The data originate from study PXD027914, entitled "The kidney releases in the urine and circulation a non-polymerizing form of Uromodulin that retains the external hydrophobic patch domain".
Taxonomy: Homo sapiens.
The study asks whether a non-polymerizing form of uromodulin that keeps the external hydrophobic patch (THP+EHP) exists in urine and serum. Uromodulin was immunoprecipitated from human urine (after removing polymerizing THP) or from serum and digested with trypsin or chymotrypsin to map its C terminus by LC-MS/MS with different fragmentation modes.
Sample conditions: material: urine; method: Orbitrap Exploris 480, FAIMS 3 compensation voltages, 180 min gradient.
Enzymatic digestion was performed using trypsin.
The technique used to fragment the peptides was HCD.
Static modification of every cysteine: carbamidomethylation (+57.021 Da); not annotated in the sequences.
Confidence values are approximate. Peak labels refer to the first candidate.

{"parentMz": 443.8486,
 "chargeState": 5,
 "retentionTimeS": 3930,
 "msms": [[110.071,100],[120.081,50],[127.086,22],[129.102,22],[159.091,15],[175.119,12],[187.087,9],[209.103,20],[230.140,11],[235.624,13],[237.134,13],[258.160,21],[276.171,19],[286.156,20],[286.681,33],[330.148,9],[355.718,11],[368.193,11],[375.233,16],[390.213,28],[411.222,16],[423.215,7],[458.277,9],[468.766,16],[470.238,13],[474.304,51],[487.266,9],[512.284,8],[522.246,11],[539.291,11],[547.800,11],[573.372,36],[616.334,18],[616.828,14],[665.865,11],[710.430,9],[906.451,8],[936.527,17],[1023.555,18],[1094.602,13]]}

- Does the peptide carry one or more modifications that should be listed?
  Negative.

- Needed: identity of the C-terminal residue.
  Residue: arginine (R).

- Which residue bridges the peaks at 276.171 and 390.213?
  A residue mass of 114.043, that of asparagine (N), matches the observed gap of 114.042.

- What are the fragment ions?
  y1 175.12 | y3 375.23 | y4 474.30 | y5 573.37 | y6 710.43 | y6^2 355.72 | y8 936.53 | y8^2 468.77 | y9 1023.56 | y9^2 512.28 | y10 1094.60 | y10^2 547.80 | y11^2 616.33 | y11^3 411.22 | y12^2 665.87 | y14^3 539.29 | b2 276.17 | b3 390.21 | b4 487.27 | b2-H2O 258.16 | b4-NH3 470.24 | b4-NH3^2 235.62 | int(HA) 209.10 | int(VH) 237.13 | int(VW) 286.16 | int(WVH) 423.22 | immonium H 110.07 | immonium F 120.08 | immonium W 159.09

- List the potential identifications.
  FKNPLVWVHASPEHVVVTR [99%]

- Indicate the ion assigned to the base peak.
  m/z 110.071: immonium H, the immonium ion of histidine.

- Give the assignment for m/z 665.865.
  m/z 665.865 is labelled y12^2, which refers to the last 12 residues (VHASPEHVVVTR), charge 2+.